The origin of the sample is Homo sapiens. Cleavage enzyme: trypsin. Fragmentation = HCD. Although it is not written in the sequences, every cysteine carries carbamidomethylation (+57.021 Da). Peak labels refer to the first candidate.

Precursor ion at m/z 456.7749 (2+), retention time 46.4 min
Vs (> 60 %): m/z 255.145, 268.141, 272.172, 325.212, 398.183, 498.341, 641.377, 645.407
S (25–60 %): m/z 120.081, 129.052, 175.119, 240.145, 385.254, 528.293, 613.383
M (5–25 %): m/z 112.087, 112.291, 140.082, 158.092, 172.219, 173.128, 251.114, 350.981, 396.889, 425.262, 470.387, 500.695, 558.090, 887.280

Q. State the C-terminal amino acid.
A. The residue is arginine (R).

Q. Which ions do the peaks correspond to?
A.
112.087,immonium R-17
120.081,immonium F
158.092,y1-17
175.119,y1
240.145,a2
251.114,b2-17
255.145,y2-17
268.141,b2
272.172,y2
385.254,y3
398.183,b3-17
498.341,y4
528.293,b4
613.383,a5
641.377,b5
645.407,y5

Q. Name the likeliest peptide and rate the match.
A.
- [-17.0265]-QRFLLPR, 99%

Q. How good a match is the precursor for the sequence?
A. Calc. m/z 456.7743, error +1.2 ppm.

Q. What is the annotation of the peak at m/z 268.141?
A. m/z 268.141 is identified as b2, representing the first 2 residues (QR), charge 1+.